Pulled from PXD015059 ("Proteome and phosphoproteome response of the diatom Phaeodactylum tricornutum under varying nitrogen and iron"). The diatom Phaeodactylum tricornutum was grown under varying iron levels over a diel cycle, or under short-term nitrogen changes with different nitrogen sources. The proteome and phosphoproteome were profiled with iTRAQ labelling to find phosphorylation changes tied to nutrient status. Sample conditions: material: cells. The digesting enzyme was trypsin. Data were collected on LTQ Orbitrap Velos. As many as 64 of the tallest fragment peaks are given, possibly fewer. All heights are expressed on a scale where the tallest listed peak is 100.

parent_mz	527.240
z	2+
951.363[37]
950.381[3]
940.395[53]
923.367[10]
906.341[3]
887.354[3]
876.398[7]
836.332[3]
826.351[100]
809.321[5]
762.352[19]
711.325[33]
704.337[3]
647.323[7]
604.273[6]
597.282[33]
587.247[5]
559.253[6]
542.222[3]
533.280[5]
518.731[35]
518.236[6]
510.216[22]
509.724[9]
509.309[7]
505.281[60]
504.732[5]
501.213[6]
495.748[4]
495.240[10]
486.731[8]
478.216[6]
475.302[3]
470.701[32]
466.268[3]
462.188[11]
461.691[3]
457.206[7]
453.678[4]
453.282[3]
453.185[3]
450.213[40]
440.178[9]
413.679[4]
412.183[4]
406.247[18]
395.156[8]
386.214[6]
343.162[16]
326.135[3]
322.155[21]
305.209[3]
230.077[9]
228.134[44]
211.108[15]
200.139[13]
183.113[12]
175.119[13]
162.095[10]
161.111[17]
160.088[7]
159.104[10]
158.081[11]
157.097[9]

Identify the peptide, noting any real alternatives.
LNDNFQM[Oxidation]R
Posterior probability: 0.99

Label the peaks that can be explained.
175.12 y1, 200.14 a2, 211.11 b2-NH3, 228.13 b2, 230.08 int ND, 322.16 y2, 326.14 b3-NH3, 343.16 b3, 386.21 y3-CH4SO, 413.68 y6++, 440.18 b4-NH3, 450.21 y3, 457.21 b4, 461.69 y7-H2O++, 462.19 y7-NH3++, 470.70 y7++, 518.24 p-H2O++, 518.73 p-NH3++, 533.28 y4-CH4SO, 587.25 b5-NH3, 597.28 y4, 604.27 b5, 647.32 y5-CH4SO, 711.33 y5, 762.35 y6-CH4SO, 809.32 y6-NH3, 826.35 y6, 876.40 y7-CH4SO, 923.37 y7-NH3, 940.40 y7

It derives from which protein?
Carbamoyl phosphate synthase arginine-specific large chain (PHATRDRAFT_24195, B7GEG8), residues 1396 to 1403.

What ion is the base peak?
Ion: y6. m/z: 826.351. Corresponds to the last 6 residues (DNFQMR), charge 1+.